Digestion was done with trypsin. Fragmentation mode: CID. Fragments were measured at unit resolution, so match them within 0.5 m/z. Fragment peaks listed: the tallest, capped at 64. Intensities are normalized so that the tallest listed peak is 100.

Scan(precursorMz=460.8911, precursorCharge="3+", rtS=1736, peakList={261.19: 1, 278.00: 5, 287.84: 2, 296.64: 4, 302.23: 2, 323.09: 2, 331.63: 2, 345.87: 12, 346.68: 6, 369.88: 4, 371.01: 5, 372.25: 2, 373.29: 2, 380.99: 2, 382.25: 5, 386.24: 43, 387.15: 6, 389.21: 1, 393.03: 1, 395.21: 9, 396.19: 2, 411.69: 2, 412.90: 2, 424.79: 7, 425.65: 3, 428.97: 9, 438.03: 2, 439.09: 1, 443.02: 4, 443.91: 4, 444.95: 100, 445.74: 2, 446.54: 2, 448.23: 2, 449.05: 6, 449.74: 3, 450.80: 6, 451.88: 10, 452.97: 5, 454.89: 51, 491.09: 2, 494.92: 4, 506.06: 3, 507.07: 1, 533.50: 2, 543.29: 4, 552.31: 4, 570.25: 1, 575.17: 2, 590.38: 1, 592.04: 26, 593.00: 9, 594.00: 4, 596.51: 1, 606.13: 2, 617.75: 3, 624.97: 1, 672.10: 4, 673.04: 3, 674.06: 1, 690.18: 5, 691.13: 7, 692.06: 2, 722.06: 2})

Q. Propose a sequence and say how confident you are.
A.
  RFSDPSVQADMK	95%

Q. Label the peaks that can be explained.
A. y2 = 278.00; b6^2+ or y6^2+ = 345.87; b7-H2O^2+ = 386.24; b7^2+ = 395.21; y8-H2O^2+ = 428.97; p-H2O^3+ = 454.89; b4 = 506.06; y5 = 592.04; y5 13C = 593.00; b6 = 690.18; y6 = 691.13; y6 13C = 692.06

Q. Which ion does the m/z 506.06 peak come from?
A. Assignment for m/z 506.06: b4, i.e. the first 4 residues (RFSD), charge 1+.